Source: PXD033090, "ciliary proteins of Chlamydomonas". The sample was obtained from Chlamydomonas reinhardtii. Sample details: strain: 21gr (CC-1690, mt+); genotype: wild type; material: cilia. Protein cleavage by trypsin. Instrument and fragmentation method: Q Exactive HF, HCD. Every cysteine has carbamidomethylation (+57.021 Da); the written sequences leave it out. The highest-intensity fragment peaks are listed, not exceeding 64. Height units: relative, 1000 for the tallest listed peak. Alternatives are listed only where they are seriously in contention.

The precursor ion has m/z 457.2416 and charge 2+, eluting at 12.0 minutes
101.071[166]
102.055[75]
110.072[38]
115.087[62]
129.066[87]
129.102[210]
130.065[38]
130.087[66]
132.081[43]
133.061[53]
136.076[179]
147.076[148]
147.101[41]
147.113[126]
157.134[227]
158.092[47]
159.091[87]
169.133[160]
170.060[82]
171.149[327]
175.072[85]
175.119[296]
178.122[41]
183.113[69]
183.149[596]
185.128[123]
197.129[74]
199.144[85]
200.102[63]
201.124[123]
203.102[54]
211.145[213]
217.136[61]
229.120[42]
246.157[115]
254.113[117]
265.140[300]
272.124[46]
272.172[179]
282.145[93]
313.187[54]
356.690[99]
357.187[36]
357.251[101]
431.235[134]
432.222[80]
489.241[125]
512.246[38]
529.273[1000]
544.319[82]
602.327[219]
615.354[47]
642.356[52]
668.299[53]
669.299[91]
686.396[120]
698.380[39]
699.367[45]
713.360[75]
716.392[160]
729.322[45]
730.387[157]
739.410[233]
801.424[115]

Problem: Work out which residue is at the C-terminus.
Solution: Arginine, i.e. R.

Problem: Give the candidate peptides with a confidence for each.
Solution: SSPLPGAER (firm)

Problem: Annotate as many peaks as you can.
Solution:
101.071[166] [?]
102.055[75] [imm(E)]
110.072[38] [?]
115.087[62] [?]
129.066[87] [?]
129.102[210] [?]
130.065[38] [?]
130.087[66] [?]
132.081[43] [?]
133.061[53] [?]
136.076[179] [?]
147.076[148] [a2]
147.101[41] [?]
147.113[126] [?]
157.134[227] [?]
158.092[47] [y1-17]
159.091[87] [?]
169.133[160] [?]
170.060[82] [?]
171.149[327] [?]
175.072[85] [b2]
175.119[296] [y1]
178.122[41] [?]
183.113[69] [?]
183.149[596] [?]
185.128[123] [?]
197.129[74] [?]
199.144[85] [?]
200.102[63] [?]
201.124[123] [?]
203.102[54] [?]
211.145[213] [?]
217.136[61] [?]
229.120[42] [?]
246.157[115] [?]
254.113[117] [b3-18]
265.140[300] [y5^2]
272.124[46] [b3]
272.172[179] [?]
282.145[93] [?]
313.187[54] [?]
356.690[99] [?]
357.187[36] [y3-18]
357.251[101] [?]
431.235[134] [?]
432.222[80] [y4]
489.241[125] [?]
512.246[38] [y5-17]
529.273[1000] [y5]
544.319[82] [?]
602.327[219] [?]
615.354[47] [?]
642.356[52] [y6]
668.299[53] [?]
669.299[91] [?]
686.396[120] [?]
698.380[39] [?]
699.367[45] [?]
713.360[75] [?]
716.392[160] [?]
729.322[45] [?]
730.387[157] [?]
739.410[233] [y7]
801.424[115] [?]

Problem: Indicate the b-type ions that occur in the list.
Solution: b2 and b3.